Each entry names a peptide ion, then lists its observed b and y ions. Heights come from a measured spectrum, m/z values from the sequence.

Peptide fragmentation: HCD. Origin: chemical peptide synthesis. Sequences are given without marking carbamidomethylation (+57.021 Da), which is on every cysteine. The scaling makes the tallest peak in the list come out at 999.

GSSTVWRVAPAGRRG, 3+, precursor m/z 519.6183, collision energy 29
[145.06,518] <b2>,
[232.14,363] <y2>,
[307.18,416] <y6++>,
[437.23,256] <b8++>,
[445.26,204] <y4>,
[516.30,235] <y5>,
[563.32,843] <y10++>,
[612.86,577] <y11++>,
[613.35,817] <y6>,
[663.38,360] <y12++>,
[706.90,999] <y13++>,
[873.46,223] <b8>,
[944.49,301] <b9>

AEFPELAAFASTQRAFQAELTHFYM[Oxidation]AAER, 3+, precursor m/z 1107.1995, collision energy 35
[175.12,766] <y1>,
[201.09,999] <b2>,
[348.16,390] <b3>,
[445.21,177] <b4>,
[520.73,157] <y8++>,
[687.33,115] <b6>,
[692.32,276] <y11++>,
[756.33,200] <y6>,
[758.37,152] <b7>,
[903.40,230] <y7>,
[933.46,173] <b17++>,
[976.48,273] <b9>,
[1137.04,280] <y19++>,
[1140.57,531] <b21++>,
[1172.56,490] <y20++>,
[1246.09,295] <y21++>,
[1281.61,591] <y22++>,
[1282.63,285] <b23++>,
[1317.13,610] <y23++>,
[1373.67,320] <y24++>,
[1486.72,291] <y26++>

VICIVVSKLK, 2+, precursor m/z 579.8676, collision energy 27
[147.11,85] <y1>,
[213.16,349] <b2>,
[260.20,48] <y2>,
[373.19,450] <b3>,
[388.29,38] <y3>,
[450.27,9] <b8++>,
[473.79,925] <y8++>,
[475.32,151] <y4>,
[486.27,118] <b4>,
[530.33,311] <y9++>,
[574.39,271] <y5>,
[585.34,94] <b5>,
[673.46,516] <y6>,
[684.41,41] <b6>,
[771.44,13] <b7>,
[786.54,401] <y7>,
[899.54,12] <b8>,
[946.58,999] <y8>,
[1012.62,54] <b9>,
[1059.66,30] <y9>

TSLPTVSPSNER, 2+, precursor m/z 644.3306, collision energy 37
[175.12,164] <y1>,
[189.09,243] <b2>,
[304.16,34] <y2>,
[345.16,18] <y6++>,
[493.75,131] <y9++>,
[505.24,32] <y4>,
[602.29,467] <y5>,
[689.32,726] <y6>,
[788.39,535] <y7>,
[889.44,456] <y8>,
[986.49,999] <y9>,
[1099.57,16] <y10>

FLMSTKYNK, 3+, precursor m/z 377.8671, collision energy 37
[147.11,999] <y1>,
[261.16,668] <y2>,
[261.16,668] <b2>,
[327.18,86] <y5++>,
[370.70,72] <y6++>,
[424.22,606] <y3>,
[552.31,207] <y4>,
[653.36,653] <y5>,
[740.39,403] <y6>,
[871.43,83] <y7>,
[871.44,83] <b7>

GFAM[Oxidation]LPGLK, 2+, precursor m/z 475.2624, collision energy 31
[147.11,139] <y1>,
[205.10,421] <b2>,
[260.20,42] <y2>,
[276.13,194] <b3>,
[317.22,42] <y3>,
[373.22,138] <y7++>,
[414.27,999] <y4>,
[423.17,37] <b4>,
[446.75,46] <y8++>,
[527.36,470] <y5>,
[674.39,363] <y6>,
[745.43,803] <y7>

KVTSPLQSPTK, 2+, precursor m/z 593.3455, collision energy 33
[147.11,64] <y1>,
[228.17,174] <b2>,
[248.16,41] <y2>,
[329.22,56] <b3>,
[345.21,216] <y3>,
[377.73,4] <b7++>,
[385.72,62] <y7++>,
[416.25,63] <b4>,
[421.24,5] <b8++>,
[429.24,8] <y8++>,
[432.25,224] <y4>,
[469.77,3] <b9++>,
[479.76,4] <y9++>,
[520.29,6] <b10++>,
[560.30,67] <y5>,
[626.39,20] <b6>,
[673.39,32] <y6>,
[754.45,26] <b7>,
[770.44,466] <y7>,
[841.48,42] <b8>,
[857.47,254] <y8>,
[938.53,3] <b9>,
[958.52,999] <y9>,
[1039.58,44] <b10>,
[1057.59,288] <y10>

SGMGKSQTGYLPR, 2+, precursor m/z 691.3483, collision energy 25
[175.12,77] <y1>,
[272.17,348] <y2>,
[276.10,53] <b3>,
[333.12,165] <b4>,
[385.26,162] <y3>,
[461.22,182] <b5>,
[525.29,153] <y9++>,
[548.25,131] <b6>,
[548.32,58] <y4>,
[553.80,272] <y10++>,
[605.34,198] <y5>,
[619.32,289] <y11++>,
[647.83,120] <y12++>,
[676.31,99] <b7>,
[706.39,273] <y6>,
[777.36,60] <b8>,
[834.45,165] <y7>,
[921.48,999] <y8>,
[997.44,91] <b10>,
[1049.57,61] <y9>,
[1106.60,123] <y10>,
[1110.52,180] <b11>

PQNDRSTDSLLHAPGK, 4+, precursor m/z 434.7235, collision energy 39
[147.11,453] <y1>,
[204.13,397] <y2>,
[226.12,151] <b2>,
[255.15,181] <y5++>,
[301.19,999] <y3>,
[306.15,24] <b5++>,
[311.69,25] <y6++>,
[372.22,358] <y4>,
[455.19,46] <b4>,
[455.56,19] <b12+++>,
[457.70,302] <b8++>,
[501.22,243] <b9++>,
[504.26,24] <y14+++>,
[509.28,91] <y5>,
[557.76,51] <b10++>,
[611.29,25] <b5>,
[622.37,41] <y6>,
[799.37,29] <b7>,
[914.40,178] <b8>,
[1001.43,213] <b9>,
[1114.51,151] <b10>,
[1227.60,47] <b11>

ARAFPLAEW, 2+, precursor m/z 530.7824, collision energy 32
[205.10,579] <y1>,
[228.15,24] <b2>,
[272.16,97] <b5++>,
[299.18,22] <b3>,
[328.70,24] <b6++>,
[334.14,37] <y2>,
[364.22,51] <b7++>,
[405.18,11] <y3>,
[428.74,6] <b8++>,
[446.25,237] <b4>,
[543.30,24] <b5>,
[615.31,38] <y5>,
[656.39,429] <b6>,
[727.42,713] <b7>,
[856.47,999] <b8>

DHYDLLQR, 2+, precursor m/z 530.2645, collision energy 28
[175.12,78] <y1>,
[253.09,953] <b2>,
[303.18,45] <y2>,
[416.16,174] <b3>,
[416.26,75] <y3>,
[472.75,399] <y7++>,
[529.35,199] <y4>,
[531.18,88] <b4>,
[644.27,45] <b5>,
[644.37,408] <y5>,
[757.35,34] <b6>,
[807.44,999] <y6>,
[885.41,20] <b7>

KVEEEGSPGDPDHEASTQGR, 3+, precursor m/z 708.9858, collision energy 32
[228.17,85] <b2>,
[232.14,34] <y2>,
[357.21,60] <b3>,
[443.21,393] <y8++>,
[461.25,48] <y4>,
[486.26,47] <b4>,
[500.73,44] <y9++>,
[548.28,142] <y5>,
[549.25,999] <y10++>,
[615.30,45] <b5>,
[619.32,482] <y6>,
[672.32,49] <b6>,
[683.80,661] <y13++>,
[689.30,61] <b13++>,
[727.32,79] <y14++>,
[748.36,346] <y7>,
[753.82,127] <b14++>,
[755.83,233] <y15++>,
[759.35,142] <b7>,
[789.34,36] <b15++>,
[820.35,178] <y16++>,
[884.87,150] <y17++>,
[949.39,360] <y18++>,
[998.93,170] <y19++>,
[1000.44,77] <y9>,
[1028.45,418] <b10>,
[1097.50,334] <y10>,
[1240.53,82] <b12>,
[1366.60,87] <y13>

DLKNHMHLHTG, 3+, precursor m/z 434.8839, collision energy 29
[177.09,523] <y2>,
[229.12,219] <b2>,
[282.65,125] <y5++>,
[304.66,136] <b5++>,
[314.15,236] <y3>,
[348.17,117] <y6++>,
[427.23,110] <y4>,
[438.71,90] <b7++>,
[471.26,179] <b4>,
[473.72,330] <y8++>,
[495.25,105] <b8++>,
[537.77,999] <y9++>,
[563.78,343] <b9++>,
[564.29,578] <y5>,
[594.31,195] <y10++>,
[608.32,311] <b5>,
[989.50,86] <b8>

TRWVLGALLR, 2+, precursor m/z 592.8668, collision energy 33
[175.12,999] <y1>,
[258.16,326] <b2>,
[529.35,256] <y5>,
[542.34,203] <y9++>,
[642.43,505] <y6>,
[741.50,485] <y7>,
[784.45,402] <b7>,
[897.53,580] <b8>,
[927.58,841] <y8>,
[1010.61,354] <b9>